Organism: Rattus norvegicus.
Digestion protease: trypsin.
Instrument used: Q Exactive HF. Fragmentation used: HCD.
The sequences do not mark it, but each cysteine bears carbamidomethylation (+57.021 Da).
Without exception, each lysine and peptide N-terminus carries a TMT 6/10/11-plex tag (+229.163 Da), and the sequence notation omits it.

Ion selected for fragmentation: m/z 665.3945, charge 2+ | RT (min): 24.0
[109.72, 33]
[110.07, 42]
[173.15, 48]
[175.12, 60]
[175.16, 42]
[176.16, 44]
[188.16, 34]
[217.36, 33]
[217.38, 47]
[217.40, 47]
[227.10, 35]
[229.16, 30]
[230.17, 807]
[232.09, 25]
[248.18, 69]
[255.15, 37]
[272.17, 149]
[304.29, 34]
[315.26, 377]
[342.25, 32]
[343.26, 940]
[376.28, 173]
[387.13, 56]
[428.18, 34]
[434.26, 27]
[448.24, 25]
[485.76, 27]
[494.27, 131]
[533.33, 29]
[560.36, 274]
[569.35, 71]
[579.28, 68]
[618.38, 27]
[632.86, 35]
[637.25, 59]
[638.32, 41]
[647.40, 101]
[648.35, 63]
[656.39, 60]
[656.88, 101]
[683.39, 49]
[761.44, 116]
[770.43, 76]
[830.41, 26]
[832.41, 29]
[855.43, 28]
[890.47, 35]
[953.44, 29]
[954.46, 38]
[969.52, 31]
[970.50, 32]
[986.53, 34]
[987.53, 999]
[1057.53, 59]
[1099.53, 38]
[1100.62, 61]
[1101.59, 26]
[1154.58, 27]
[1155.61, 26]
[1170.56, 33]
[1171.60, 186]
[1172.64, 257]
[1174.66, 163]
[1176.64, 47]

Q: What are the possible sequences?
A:
1. LPENSPSK 0.99

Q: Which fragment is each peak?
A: y7 = 987.53 | b1 = 343.26 | tag ion = 230.17 | a1 = 315.26 | y3 = 560.36 | y1 = 376.28 | y7^2+ = 494.27 | y5 = 761.44 | precursor-NH3^2+ = 656.88 | y4 = 647.40 | b5 = 770.43 | b3 = 569.35 | precursor-H2O^2+ = 656.39 | b4 = 683.39 | y6 = 890.47 | int PE = 227.10 | int PENS = 428.18 | y7-NH3 = 970.50 | y7-H2O = 969.52 | y7-NH3^2+ = 485.76